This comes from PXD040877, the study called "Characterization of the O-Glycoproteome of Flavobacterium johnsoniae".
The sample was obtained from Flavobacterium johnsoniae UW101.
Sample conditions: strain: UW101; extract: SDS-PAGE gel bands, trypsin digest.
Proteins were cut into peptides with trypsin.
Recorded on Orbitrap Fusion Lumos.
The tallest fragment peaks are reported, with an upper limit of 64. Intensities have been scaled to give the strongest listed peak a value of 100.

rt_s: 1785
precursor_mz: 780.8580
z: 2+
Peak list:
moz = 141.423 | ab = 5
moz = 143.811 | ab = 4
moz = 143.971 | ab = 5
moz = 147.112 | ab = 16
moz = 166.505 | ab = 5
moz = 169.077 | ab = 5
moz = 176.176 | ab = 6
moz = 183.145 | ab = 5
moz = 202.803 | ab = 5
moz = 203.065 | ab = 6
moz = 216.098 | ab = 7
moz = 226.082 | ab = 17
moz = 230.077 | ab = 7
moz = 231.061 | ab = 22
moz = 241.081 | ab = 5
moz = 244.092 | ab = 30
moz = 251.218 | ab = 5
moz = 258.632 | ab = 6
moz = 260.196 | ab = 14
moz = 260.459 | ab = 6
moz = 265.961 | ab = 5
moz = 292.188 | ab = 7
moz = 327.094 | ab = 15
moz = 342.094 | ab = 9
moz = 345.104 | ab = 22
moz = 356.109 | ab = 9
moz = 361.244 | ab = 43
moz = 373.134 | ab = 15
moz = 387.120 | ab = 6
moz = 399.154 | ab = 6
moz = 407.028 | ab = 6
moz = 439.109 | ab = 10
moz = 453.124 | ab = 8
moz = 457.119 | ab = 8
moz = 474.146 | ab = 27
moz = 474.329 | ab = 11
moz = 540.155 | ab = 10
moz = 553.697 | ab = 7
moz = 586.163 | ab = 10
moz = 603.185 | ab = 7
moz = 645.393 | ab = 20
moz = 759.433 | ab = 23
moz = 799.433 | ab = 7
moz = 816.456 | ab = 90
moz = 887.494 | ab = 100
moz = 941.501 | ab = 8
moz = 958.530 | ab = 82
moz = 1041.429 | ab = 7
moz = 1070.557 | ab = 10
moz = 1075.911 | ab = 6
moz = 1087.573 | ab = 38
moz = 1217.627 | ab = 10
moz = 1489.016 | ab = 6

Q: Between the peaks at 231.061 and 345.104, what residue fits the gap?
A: Gap of 114.043 observed, consistent with residue mass 114.043 for asparagine (N).

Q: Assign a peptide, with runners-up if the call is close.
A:
- DDNEEAAGNGNITLK (99%)

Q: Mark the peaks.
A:
147.112 → y1+
203.065 → a2+
216.098 → int NE-CO
226.082 → int NE-H2O
230.077 → int DN
231.061 → b2+
244.092 → int NE
260.196 → y2+
327.094 → b3-H2O+
345.104 → b3+
361.244 → y3+
373.134 → int NEE
457.119 → b4-NH3+
474.146 → b4+
474.329 → y4+
586.163 → b5-NH3+
603.185 → b5+
645.393 → y6+
759.433 → y7+
799.433 → y8-NH3+
816.456 → y8+
887.494 → y9+
941.501 → y10-NH3+
958.530 → y10+
1087.573 → y11+